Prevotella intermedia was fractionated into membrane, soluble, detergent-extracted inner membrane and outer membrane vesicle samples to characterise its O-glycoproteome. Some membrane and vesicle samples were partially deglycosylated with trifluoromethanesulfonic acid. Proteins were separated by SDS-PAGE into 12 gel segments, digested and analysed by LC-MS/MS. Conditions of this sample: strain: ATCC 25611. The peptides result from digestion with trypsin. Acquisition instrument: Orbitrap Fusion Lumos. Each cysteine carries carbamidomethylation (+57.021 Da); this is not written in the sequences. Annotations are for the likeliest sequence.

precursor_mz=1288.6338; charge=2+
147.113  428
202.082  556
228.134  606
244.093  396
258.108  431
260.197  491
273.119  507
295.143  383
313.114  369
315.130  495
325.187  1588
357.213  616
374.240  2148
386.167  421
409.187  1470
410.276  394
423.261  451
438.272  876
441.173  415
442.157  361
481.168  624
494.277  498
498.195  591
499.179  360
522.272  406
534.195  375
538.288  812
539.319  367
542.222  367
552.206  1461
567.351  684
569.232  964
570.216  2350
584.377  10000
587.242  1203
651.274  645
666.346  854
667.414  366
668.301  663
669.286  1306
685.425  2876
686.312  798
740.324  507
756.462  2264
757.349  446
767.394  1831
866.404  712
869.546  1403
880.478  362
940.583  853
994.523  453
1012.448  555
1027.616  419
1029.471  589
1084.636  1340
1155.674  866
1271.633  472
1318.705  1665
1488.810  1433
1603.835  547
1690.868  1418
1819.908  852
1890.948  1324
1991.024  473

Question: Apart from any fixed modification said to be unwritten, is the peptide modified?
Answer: Yes, the following: dioxidation on M15.

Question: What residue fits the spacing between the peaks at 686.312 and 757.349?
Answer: Spacing 71.037 -> alanine (A), residue mass 71.037.

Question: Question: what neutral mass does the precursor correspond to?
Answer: 2575.253 Da, found by subtracting 1.00728 from the m/z and multiplying the difference by 2.

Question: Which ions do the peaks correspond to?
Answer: 147.113 = y1 +K | 260.197 = y2 +L | 374.240 = y3 +N | 584.377 = y5 +PI | 685.425 = y6 +T | 756.462 = y7 +A | 869.546 = y8 +L | 940.583 = y9 +A | 1027.616 = y10 +S | 1084.636 = y11 +G | 1155.674 = y12 +A | 1318.705 = y13 +M[Dioxidation] | 1488.810 = y15 +GI | 1603.835 = y16 +D | 1690.868 = y17 +S | 1819.908 = y18 +E | 1890.948 = y19 +A | 202.082 = b2 +SN | 273.119 = b3 +A | 587.242 = b7 | 686.312 = b8 +V | 757.349 = b9 +A | 357.213 = y3-NH3 | 567.351 = y5-NH3 | 667.414 = y6-H2O | 313.114 = b4-NH3 | 441.173 = b5-H2O | 442.157 = b5-NH3 | 498.195 = b6-H2O | 499.179 = b6-NH3 | 569.232 = b7-H2O | 570.216 = b7-NH3 | 668.301 = b8-H2O | 669.286 = b8-NH3 | 740.324 = b9-NH3 | 228.134 = int IN | 244.093 = int GEG | 258.108 = int AGE | 315.130 = int AGEG | 325.187 = int PIN | 438.272 = int PINL

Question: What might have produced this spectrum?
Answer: SNAGEGAVAESDGIM[Dioxidation]AGSALATPINLK 90%